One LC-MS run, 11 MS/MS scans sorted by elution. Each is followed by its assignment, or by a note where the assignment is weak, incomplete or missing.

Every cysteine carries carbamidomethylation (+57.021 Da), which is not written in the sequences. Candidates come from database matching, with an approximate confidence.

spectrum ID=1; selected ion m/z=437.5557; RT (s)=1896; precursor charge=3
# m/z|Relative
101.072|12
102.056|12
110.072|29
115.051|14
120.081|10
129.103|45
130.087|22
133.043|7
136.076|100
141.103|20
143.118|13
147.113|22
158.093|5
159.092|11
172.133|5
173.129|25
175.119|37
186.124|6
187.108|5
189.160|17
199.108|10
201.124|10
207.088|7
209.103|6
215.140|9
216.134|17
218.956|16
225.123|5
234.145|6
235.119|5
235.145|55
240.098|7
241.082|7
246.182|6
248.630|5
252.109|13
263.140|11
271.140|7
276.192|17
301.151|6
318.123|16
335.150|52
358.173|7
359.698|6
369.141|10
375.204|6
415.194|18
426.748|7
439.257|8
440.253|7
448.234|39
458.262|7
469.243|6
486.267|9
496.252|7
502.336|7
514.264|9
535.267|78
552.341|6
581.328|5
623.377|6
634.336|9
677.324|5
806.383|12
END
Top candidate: YVK[+114.0429]GDVSLCR
Match probability: 0.99
Modifications: a diglycine remnant of ubiquitin on K3; Cleavages seen: 7 of 9; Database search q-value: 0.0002; Protein: F-box only protein 34 (FBXO34, Q9NWN3)
Matched peaks: 133.043 [imm. C(cam)]; 136.076 [imm. Y]; 158.093 [y1-NH3]; 173.129 [SL-CO internal]; 175.119 [y1]; 187.108 [VS internal]; 201.124 [SL internal]; 235.145 [a2]; 263.140 [b2]; 318.123 [y2-NH3]; 335.150 [y2]; 415.194 [K[+114.0429]GD internal]; 448.234 [y3]; 514.264 [VK[+114.0429]GD internal]; 535.267 [y4]; 634.336 [y5]; 677.324 [b5]; 806.383 [y7]

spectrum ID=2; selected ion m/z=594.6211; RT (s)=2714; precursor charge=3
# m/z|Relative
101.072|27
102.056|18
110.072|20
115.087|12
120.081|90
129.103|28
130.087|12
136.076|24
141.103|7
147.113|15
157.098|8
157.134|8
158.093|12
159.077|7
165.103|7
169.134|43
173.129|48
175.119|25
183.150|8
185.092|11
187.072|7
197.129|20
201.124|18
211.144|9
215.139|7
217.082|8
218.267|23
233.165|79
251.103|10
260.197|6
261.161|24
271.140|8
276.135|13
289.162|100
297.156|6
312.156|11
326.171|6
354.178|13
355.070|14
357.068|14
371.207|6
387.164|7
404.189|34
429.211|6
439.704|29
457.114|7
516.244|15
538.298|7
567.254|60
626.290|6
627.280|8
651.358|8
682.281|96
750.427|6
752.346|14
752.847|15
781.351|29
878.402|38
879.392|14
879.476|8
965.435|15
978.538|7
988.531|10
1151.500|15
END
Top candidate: IFQK[+114.0429]GESPVDYDGGR
Match probability: 0.99
Modifications: a diglycine remnant of ubiquitin on K4; Cleavages seen: 10 of 14; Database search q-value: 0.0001; Protein: Protein disulfide-isomerase A6 (PDIA6, Q15084)
Matched peaks: 101.072 [imm. Q]; 102.056 [imm. E]; 120.081 [imm. F]; 136.076 [imm. Y]; 157.098 [SP-CO internal]; 158.093 [y1-NH3]; 159.077 [GE-CO internal]; 169.134 [PV-CO internal]; 175.119 [y1]; 185.092 [SP internal]; 187.072 [GE internal]; 197.129 [PV internal]; 217.082 [ES internal]; 233.165 [a2]; 261.161 [b2]; 276.135 [FQ internal]; 289.162 [y3]; 312.156 [PVD internal]; 371.207 [b3-H2O]; 387.164 [y4-NH3]; 404.189 [y4]; 429.211 [K[+114.0429]GE internal]; 439.704 [y8²⁺]; 516.244 [K[+114.0429]GES internal]; 567.254 [y5]; 682.281 [y6]; 752.346 [y13-H2O²⁺]; 752.847 [y13-H2O²⁺ 13C]; 781.351 [y7]; 878.402 [y8]; 965.435 [y9]; 1151.500 [y11]

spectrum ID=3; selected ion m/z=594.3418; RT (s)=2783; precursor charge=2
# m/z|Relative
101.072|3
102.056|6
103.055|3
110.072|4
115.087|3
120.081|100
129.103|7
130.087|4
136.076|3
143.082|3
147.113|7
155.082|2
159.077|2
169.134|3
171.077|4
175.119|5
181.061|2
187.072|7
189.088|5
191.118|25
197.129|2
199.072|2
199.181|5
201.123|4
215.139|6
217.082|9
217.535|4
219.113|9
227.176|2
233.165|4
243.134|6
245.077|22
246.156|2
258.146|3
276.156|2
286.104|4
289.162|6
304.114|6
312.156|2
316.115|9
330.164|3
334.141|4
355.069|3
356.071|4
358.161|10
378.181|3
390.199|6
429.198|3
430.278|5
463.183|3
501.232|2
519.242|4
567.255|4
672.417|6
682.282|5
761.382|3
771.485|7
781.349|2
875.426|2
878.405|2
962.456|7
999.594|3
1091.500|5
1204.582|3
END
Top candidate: STDIVK[+114.0429]AIAR
Match probability: 0.90
Modifications: a diglycine remnant of ubiquitin on K6; Cleavages seen: 7 of 9; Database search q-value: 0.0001; Protein: NADH dehydrogenase [ubiquinone] flavoprotein 1, mitochondrial (NDUFV1, P49821)
Matched peaks: 171.077 [b2-H2O]; 175.119 [y1]; 189.088 [b2]; 246.156 [y2]; 286.104 [b3-H2O]; 304.114 [b3]; 430.278 [y4]; 672.417 [y5]; 771.485 [y6]; 999.594 [y8]

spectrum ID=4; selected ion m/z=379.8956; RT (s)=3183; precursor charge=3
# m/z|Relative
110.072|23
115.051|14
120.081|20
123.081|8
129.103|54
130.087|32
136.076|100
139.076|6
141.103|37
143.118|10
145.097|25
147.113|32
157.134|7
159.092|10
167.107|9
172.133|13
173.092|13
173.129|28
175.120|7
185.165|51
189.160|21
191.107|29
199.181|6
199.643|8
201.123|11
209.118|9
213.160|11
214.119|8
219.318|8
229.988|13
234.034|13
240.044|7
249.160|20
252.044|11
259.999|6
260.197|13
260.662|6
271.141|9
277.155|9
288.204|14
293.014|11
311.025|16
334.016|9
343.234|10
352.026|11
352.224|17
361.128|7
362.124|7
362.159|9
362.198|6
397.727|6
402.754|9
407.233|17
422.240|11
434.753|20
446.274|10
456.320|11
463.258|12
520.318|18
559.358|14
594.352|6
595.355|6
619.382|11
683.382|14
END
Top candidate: LVK[+114.0429]YLM[+15.9949]LK
Match probability: 0.60
Runners-up: LVK[+114.0429]YLM[+15.9949]IK (confidence 0.35)
I/L variants: identical fragment masses.
Matched peaks (best match): 129.103 [y1-H2O]; 130.087 [y1-NH3]; 136.076 [imm. Y]; 147.113 [y1]; 185.165 [a2]; 213.160 [b2]; 260.197 [y2]; 260.662 [y4²⁺]; 343.234 [y3-CH4SO]; 407.233 [y3]; 456.320 [y4-CH4SO]; 520.318 [y4]; 619.382 [y5-CH4SO]; 683.382 [y5]

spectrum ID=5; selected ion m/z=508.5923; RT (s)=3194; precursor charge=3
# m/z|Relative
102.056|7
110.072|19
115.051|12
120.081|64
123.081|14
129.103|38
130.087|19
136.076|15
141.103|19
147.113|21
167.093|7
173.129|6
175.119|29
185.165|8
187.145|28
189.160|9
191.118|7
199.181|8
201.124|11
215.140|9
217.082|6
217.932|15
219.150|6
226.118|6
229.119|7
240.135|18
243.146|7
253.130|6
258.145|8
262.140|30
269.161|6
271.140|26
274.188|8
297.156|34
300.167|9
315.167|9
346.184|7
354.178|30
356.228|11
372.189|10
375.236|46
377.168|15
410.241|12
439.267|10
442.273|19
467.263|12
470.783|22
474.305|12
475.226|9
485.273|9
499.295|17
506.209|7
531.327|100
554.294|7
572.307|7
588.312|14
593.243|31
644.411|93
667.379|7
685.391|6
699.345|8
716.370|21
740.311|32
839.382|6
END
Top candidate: IDK[+114.0429]TIVFSEDDK
Match probability: 0.99
Modifications: a diglycine remnant of ubiquitin on K3; Cleavages seen: 9 of 11; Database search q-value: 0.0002; Protein: Outer kinetochore KNL1 complex subunit KNL1 (KNL1, Q8NG31)
Matched peaks: 102.056 [imm. E]; 120.081 [imm. F]; 129.103 [y1-H2O]; 130.087 [y1-NH3]; 147.113 [y1]; 201.124 [a2]; 229.119 [b2]; 262.140 [y2]; 377.168 [y3]; 506.209 [y4]; 554.294 [b4-H2O]; 572.307 [b4]; 593.243 [y5]; 667.379 [b5-H2O]; 685.391 [b5]; 740.311 [y6]; 839.382 [y7]

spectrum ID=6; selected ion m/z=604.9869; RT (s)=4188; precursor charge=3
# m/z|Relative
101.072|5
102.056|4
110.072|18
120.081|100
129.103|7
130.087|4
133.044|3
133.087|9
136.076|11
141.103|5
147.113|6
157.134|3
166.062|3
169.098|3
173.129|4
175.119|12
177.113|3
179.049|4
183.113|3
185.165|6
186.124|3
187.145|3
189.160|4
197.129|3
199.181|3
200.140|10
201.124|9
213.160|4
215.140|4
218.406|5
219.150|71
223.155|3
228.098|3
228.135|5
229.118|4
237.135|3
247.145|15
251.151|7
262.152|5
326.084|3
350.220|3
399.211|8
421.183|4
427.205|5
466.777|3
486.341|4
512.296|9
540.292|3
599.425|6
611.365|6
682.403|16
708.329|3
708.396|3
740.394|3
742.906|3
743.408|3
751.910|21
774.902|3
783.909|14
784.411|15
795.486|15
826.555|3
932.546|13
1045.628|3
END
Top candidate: FVSGTEM[+15.9949]LHLAVLHSR
Match probability: 0.99
Modifications: oxidation on M7; Cleavages seen: 11 of 15; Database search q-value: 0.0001; Protein: Protein PTHB1 (BBS9, Q3SYG4)
Matched peaks: 102.056 [imm. E]; 110.072 [imm. H]; 120.081 [imm. F]; 175.119 [y1]; 185.165 [VL-CO internal]; 213.160 [VL internal]; 219.150 [a2]; 223.155 [LH-CO internal]; 247.145 [b2]; 251.151 [LH internal]; 262.152 [y2]; 350.220 [VLH internal]; 399.211 [y3]; 466.777 [y8²⁺]; 512.296 [y4]; 611.365 [y5]; 682.403 [y6]; 708.396 [y13-CH4SO²⁺]; 740.394 [y13²⁺]; 751.910 [y14-CH4SO²⁺]; 774.902 [y14-H2O²⁺]; 783.909 [y14²⁺]; 784.411 [y14²⁺ 13C]; 795.486 [y7]; 932.546 [y8]; 1045.628 [y9]

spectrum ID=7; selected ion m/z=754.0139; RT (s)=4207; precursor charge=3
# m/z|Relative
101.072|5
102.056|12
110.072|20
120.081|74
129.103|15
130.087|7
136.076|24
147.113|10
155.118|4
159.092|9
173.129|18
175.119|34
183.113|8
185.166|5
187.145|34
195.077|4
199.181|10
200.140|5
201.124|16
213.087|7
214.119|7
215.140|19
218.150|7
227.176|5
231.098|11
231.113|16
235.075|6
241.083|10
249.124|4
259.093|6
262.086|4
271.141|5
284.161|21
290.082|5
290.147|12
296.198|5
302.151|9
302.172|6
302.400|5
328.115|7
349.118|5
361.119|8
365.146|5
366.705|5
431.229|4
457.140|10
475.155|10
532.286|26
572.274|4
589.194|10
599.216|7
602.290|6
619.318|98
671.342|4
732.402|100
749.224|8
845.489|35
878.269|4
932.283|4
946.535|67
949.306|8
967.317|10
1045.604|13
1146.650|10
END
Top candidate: EESM[+15.9949]NCEAFTVTLISK[+114.0429]DR
Match probability: 0.99
Modifications: oxidation on M4 and a diglycine remnant of ubiquitin on K16; Cleavages seen: 11 of 17; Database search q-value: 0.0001; Protein: Receptor-type tyrosine-protein phosphatase gamma (PTPRG, P23470)
Matched peaks: 102.056 [a1]; 120.081 [imm. F]; 173.129 [TV-CO internal]; 175.119 [y1]; 183.113 [TV-H2O internal]; 187.145 [TL-CO internal]; 199.181 [LI-CO internal]; 201.124 [TV internal]; 215.140 [TL internal]; 227.176 [LI internal]; 231.098 [a2]; 231.113 [FT-H2O internal]; 235.075 [SM[+15.9949] internal]; 241.083 [b2-H2O]; 249.124 [FT internal]; 259.093 [b2]; 262.086 [M[+15.9949]N internal]; 284.161 [TVT-H2O internal]; 290.082 [CE internal]; 290.147 [y2]; 302.172 [TVT internal]; 328.115 [b3-H2O]; 349.118 [SM[+15.9949]N internal]; 361.119 [CEA internal]; 366.705 [y5²⁺]; 475.155 [b4-H2O]; 532.286 [y3]; 589.194 [b5-H2O]; 602.290 [y4-NH3]; 619.318 [y4]; 732.402 [y5]; 749.224 [b6-H2O]; 845.489 [y6]; 878.269 [b7-H2O]; 946.535 [y7]; 949.306 [b8-H2O]; 967.317 [b8]; 1045.604 [y8]; 1146.650 [y9]

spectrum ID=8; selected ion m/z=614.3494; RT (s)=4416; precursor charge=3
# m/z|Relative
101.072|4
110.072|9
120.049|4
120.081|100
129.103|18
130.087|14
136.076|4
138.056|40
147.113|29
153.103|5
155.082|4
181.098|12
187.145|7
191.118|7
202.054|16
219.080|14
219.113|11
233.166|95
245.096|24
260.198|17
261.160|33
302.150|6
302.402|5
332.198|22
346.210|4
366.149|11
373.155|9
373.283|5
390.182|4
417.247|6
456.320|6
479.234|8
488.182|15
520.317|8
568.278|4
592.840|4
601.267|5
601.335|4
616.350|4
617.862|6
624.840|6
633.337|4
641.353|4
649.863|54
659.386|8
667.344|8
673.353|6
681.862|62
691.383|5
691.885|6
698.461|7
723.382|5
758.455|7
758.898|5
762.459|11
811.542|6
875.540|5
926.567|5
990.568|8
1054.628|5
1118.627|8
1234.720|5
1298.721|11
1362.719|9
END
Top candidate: TIHTDVLFGVVK[+114.0429]AAQK
Match probability: 0.90
Modifications: a diglycine remnant of ubiquitin on K12; Cleavages seen: 7 of 15; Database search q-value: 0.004; Protein: ATP-dependent RNA helicase DHX33 (DHX33, Q9H6R0)
Matched peaks: 101.072 [imm. Q]; 110.072 [imm. H]; 120.081 [imm. F]; 129.103 [y1-H2O]; 130.087 [y1-NH3]; 147.113 [y1]; 187.145 [a2]; 346.210 [y3]; 417.247 [y4]; 568.278 [b5]; 659.386 [y5]; 667.344 [b6]; 758.455 [y6]

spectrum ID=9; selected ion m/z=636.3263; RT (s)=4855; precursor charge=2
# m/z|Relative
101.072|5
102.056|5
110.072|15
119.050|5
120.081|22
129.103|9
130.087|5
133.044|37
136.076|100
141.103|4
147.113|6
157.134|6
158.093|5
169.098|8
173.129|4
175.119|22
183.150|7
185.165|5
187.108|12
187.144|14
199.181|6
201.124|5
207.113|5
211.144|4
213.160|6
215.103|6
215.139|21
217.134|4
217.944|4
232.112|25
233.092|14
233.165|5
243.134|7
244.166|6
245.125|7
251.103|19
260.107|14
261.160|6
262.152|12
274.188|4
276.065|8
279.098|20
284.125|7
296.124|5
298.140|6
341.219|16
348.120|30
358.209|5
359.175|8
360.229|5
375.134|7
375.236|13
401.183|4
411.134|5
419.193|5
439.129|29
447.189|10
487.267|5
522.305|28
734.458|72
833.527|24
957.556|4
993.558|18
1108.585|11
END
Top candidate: YDCVVLFLSR
Match probability: 0.99
Modifications: only the fixed ones; Cleavages seen: 8 of 9; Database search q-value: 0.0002; Protein: Histone-lysine N-methyltransferase EHMT1 (EHMT1, Q9H9B1)
Matched peaks: 120.081 [imm. F]; 133.044 [imm. C(cam)]; 136.076 [imm. Y]; 158.093 [y1-NH3]; 173.129 [LS-CO internal]; 175.119 [y1]; 185.165 [VL-CO internal]; 201.124 [LS internal]; 213.160 [VL internal]; 232.112 [CV-CO internal]; 233.165 [LF-CO internal]; 245.125 [y2-NH3]; 251.103 [a2]; 260.107 [CV internal]; 261.160 [LF internal]; 262.152 [y2]; 276.065 [DC internal]; 279.098 [b2]; 358.209 [y3-NH3]; 359.175 [CVV internal]; 360.229 [VLF internal]; 375.134 [DCV internal]; 375.236 [y3]; 411.134 [a3]; 439.129 [b3]; 522.305 [y4]; 734.458 [y6]; 833.527 [y7]; 993.558 [y8]; 1108.585 [y9]

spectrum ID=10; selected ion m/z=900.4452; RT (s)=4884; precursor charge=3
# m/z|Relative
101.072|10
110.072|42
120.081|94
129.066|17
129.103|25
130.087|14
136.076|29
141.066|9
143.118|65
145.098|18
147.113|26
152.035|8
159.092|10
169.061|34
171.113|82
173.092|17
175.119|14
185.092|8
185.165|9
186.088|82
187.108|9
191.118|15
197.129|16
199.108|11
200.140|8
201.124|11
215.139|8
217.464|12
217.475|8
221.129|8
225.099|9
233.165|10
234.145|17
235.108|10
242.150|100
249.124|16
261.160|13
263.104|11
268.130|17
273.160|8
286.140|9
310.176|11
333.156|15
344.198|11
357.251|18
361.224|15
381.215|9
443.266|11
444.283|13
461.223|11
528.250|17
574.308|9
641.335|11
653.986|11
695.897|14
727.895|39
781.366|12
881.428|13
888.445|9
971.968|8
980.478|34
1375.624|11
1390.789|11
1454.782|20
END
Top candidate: GQFTTDFDFSVPGSM[+15.9949]K[+114.0429]LHNLISK
Match probability: 0.60
Matched peaks: 101.072 [imm. Q]; 110.072 [imm. H]; 120.081 [imm. F]; 129.103 [y1-H2O]; 130.087 [y1-NH3]; 147.113 [y1]; 169.061 [b2-NH3]; 186.088 [b2]; 234.145 [y2]; 333.156 [b3]; 695.897 [y12-CH4SO²⁺]; 727.895 [y12²⁺]; 1390.789 [y12-CH4SO]; 1454.782 [y12]

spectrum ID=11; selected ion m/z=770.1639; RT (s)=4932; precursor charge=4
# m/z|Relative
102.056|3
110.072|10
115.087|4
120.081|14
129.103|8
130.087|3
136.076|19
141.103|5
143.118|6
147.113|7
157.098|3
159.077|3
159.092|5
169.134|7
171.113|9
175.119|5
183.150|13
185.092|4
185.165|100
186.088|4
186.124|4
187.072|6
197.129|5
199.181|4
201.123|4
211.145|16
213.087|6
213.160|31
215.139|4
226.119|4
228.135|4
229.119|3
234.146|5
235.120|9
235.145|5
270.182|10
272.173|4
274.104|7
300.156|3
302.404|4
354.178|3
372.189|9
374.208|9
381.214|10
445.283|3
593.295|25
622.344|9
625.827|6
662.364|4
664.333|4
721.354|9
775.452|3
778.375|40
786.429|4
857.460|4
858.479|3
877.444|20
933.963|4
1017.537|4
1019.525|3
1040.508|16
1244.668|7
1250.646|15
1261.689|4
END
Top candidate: VLGESPVPHTVLNLK[+114.0429]EPLYVGGAPDFSK
Match probability: 0.90
Modifications: a diglycine remnant of ubiquitin on K15; Cleavages seen: 13 of 27; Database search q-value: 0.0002; Protein: Isoform 6 of Agrin (AGRN, O00468-6)
Matched peaks: 102.056 [imm. E]; 110.072 [imm. H]; 120.081 [imm. F]; 129.103 [y1-H2O]; 130.087 [y1-NH3]; 136.076 [imm. Y]; 143.118 [LG-CO internal]; 147.113 [y1]; 157.098 [VG internal]; 159.077 [GE-CO internal]; 169.134 [PV-CO internal]; 171.113 [LG internal]; 183.150 [PL-CO internal]; 185.092 [SP internal]; 185.165 [a2]; 186.088 [GGA internal]; 187.072 [GE internal]; 197.129 [PV internal]; 201.123 [TV internal]; 211.145 [PL internal]; 213.087 [PD internal]; 213.160 [b2]; 226.119 [GAP internal]; 228.135 [LN internal]; 234.146 [y2]; 235.120 [PH internal]; 270.182 [b3]; 274.104 [GES internal]; 300.156 [LGE internal]; 354.178 [K[+114.0429]E-H2O internal]; 372.189 [K[+114.0429]E internal]; 374.208 [PLY internal]; 381.214 [y3]; 593.295 [y5]; 625.827 [y12²⁺]; 662.364 [PHTVLN internal]; 664.333 [y6]; 721.354 [y7]; 778.375 [y8]; 786.429 [b21³⁺]; 877.444 [y9]; 1017.537 [b10]; 1040.508 [y10]; 1250.646 [y12]

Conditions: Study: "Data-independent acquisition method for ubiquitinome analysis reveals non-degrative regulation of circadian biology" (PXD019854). Source species: Homo sapiens. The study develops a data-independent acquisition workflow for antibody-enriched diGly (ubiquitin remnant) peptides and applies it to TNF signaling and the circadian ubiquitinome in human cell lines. The sample: strain: U2OS; material: cells; treatment: MG132 (proteasome inhibitor); dose: 10 µM; time: 4 h; medium: DMEM with 10% fetal bovine serum; extract: diGly (K-ε-GG) antibody enrichment; fraction: pool P1. Digestion protease: trypsin. Setup: Q Exactive, HCD.